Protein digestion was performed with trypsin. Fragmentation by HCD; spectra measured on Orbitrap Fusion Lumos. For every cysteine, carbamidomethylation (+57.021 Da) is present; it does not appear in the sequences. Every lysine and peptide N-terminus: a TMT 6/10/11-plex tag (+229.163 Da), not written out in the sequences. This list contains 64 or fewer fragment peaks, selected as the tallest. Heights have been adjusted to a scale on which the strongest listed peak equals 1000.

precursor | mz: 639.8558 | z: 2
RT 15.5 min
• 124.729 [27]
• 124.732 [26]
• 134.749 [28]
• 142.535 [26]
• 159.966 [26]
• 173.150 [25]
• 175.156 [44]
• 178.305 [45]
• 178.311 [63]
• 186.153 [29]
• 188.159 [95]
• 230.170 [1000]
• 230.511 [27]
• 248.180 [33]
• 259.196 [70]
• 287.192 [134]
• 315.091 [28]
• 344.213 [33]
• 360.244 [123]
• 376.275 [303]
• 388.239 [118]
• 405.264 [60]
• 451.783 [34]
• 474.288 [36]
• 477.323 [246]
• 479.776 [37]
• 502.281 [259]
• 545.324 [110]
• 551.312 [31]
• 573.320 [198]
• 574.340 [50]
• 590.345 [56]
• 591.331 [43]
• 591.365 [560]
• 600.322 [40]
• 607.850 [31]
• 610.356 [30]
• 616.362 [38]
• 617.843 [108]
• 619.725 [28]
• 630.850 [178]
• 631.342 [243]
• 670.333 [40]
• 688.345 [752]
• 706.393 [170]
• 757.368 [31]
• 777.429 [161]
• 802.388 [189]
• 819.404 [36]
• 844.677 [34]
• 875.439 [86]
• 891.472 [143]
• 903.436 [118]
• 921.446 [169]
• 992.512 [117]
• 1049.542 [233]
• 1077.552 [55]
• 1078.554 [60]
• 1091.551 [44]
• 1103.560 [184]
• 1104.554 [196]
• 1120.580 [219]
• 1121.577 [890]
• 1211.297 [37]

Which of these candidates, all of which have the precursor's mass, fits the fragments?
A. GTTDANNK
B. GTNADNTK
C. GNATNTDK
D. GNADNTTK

Answer: B (GTNADNTK).

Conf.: 0.99
Marked peaks: {"cleaved tag": 230.170, "a1": 259.196, "b1": 287.192, "a2": 360.244, "y1": 376.275, "b2": 388.239, "a3": 474.288, "y2": 477.323, "b3": 502.281, "a4": 545.324, "b4": 573.320, "y3-NH3": 574.340, "y3": 591.365, "prec-H2O^2+": 630.850, "prec-NH3^2+": 631.342, "b5-H2O": 670.333, "b5": 688.345, "y4": 706.393, "y5": 777.429, "b6": 802.388, "a7": 875.439, "y6": 891.472, "b7": 903.436, "y7": 992.512}